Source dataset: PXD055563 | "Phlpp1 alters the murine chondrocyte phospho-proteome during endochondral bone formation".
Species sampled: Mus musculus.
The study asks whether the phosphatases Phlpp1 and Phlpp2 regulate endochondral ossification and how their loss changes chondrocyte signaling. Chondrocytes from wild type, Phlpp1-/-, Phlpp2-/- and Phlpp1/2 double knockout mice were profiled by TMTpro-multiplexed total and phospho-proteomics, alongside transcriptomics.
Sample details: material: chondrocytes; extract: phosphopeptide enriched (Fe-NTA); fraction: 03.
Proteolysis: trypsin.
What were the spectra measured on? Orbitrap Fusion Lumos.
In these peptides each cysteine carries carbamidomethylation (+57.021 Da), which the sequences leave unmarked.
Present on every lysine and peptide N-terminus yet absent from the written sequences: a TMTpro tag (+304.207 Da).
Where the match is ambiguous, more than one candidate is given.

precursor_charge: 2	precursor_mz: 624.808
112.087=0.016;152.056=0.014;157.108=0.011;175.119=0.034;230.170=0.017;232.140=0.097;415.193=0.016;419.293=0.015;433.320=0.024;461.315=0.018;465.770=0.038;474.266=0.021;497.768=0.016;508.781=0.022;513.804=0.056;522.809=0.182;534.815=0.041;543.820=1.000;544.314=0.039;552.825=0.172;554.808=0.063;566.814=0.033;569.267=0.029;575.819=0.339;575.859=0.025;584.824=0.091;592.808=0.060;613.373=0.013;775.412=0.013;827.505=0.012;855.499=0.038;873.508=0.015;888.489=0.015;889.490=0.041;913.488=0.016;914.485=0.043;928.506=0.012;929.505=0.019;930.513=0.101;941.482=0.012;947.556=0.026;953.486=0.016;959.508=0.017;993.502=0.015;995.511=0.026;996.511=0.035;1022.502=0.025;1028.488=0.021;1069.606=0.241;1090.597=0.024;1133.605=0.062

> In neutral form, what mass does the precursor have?
It is 1247.601 Da, since (m/z − 1.00728) × 2 gives that value.

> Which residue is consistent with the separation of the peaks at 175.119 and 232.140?
The spacing of 57.021 matches glycine (G), whose residue mass is 57.021.

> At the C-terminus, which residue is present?
R (arginine).

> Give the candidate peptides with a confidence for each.
RM(+15.99)S(+79.97)LEGR
Estimated probability: 99%
Competing matches: none

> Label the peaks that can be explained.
{"Imm-R-NH3": 112.087, "y1-H2O": 157.108, "y1": 175.119, "y2": 232.140, "a1": 433.320, "b1": 461.315, "y4": 474.266, "p-H3PO4²⁺": 575.819, "p-CH4SO²⁺": 592.808}

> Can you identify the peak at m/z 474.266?
Ion: y4. m/z: 474.266. Corresponds to the last 4 residues (LEGR), charge 1+.

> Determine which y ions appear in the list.
y1, y2 and y4.

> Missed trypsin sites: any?
1 altogether: after R1.

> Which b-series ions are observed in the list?
b1.